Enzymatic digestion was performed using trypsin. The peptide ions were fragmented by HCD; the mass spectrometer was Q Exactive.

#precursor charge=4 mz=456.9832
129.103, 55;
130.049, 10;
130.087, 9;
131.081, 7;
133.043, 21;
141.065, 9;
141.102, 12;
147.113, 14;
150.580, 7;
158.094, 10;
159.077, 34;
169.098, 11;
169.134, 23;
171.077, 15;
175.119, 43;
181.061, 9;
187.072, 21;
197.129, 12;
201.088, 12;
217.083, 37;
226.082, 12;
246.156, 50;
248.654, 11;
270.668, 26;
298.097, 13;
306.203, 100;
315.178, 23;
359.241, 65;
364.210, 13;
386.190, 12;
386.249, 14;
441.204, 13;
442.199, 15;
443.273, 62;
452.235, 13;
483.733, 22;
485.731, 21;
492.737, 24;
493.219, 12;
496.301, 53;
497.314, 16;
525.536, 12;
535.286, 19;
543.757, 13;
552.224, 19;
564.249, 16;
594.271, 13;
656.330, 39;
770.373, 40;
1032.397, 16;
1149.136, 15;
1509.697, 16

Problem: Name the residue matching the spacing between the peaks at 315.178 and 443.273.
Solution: Difference 128.095, in line with lysine (K) (residue mass 128.095).

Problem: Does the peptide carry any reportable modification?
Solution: Yes, report carbamidomethylation on C12.

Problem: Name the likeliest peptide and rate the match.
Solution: GTRKPVTDAENC[Carbamidomethyl]HLAR
Estimated probability: 99%
Next best: none in contention

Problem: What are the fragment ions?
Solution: a2 (131.081), imm(C(cam)) (133.043), b2-H2O (141.065), b3++ (158.094), b2 (159.077), int PV-CO (169.134), y1 (175.119), int DA (187.072), int PV (197.129), int AE (201.088), int TD (217.083), y2 (246.156), y4++ (248.654), b5++ (270.668), int C[Carbamidomethyl]H (298.097), b3 (315.178), y3 (359.241), int TRK (386.249), y7-H2O++ (441.204), b4 (443.273), y8++ (485.731), y4 (496.301), y5 (656.330), y6 (770.373)

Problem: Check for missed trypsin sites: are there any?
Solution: Cleavage did not occur after R3; the total is 1.